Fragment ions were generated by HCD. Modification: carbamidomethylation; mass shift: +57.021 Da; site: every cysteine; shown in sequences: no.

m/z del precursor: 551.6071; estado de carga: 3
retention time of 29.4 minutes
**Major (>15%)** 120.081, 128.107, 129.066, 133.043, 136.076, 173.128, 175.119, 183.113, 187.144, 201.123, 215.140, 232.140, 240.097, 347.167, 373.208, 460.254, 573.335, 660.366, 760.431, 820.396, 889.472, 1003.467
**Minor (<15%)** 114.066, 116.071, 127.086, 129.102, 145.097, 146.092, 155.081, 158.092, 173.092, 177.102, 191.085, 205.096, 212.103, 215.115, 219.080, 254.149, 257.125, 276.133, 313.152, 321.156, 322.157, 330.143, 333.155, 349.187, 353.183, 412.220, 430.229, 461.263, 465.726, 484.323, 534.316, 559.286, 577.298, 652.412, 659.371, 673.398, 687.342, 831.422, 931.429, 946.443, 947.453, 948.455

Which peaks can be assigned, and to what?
[(175.12, "y1 +R"), (232.14, "y2 +G"), (347.17, "y3 +D"), (460.25, "y4 +I"), (573.34, "y5 +L"), (660.37, "y6 +S"), (820.40, "y7 +C"), (948.46, "y8 +Q"), (201.12, "b2 +VT"), (373.21, "b4 +AT"), (430.23, "b5 +G"), (577.30, "b6 +F"), (158.09, "y1-17"), (215.12, "y2-17"), (330.14, "y3-17"), (931.43, "y8-17"), (465.73, "y8-18(2+)"), (183.11, "b2-18"), (254.15, "b3-18"), (412.22, "b5-18"), (559.29, "b6-18"), (687.34, "b7-18"), (173.13, "a2"), (145.10, "internal TA-28"), (155.08, "internal TA-18"), (173.09, "internal TA"), (177.10, "internal GF-28"), (205.10, "internal GF"), (257.13, "internal QQ"), (276.13, "internal FQ"), (333.16, "internal GFQ"), (120.08, "immonium F"), (133.04, "immonium C(cam)")]

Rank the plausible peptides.
VTATGFQQCSLIDGR
Confidence: 99%
Close rivals: none in contention

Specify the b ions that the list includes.
b2, b4, b5 and b6.

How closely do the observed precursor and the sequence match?
Taking 551.6069 as the calculated m/z, the error equals +0.4 ppm.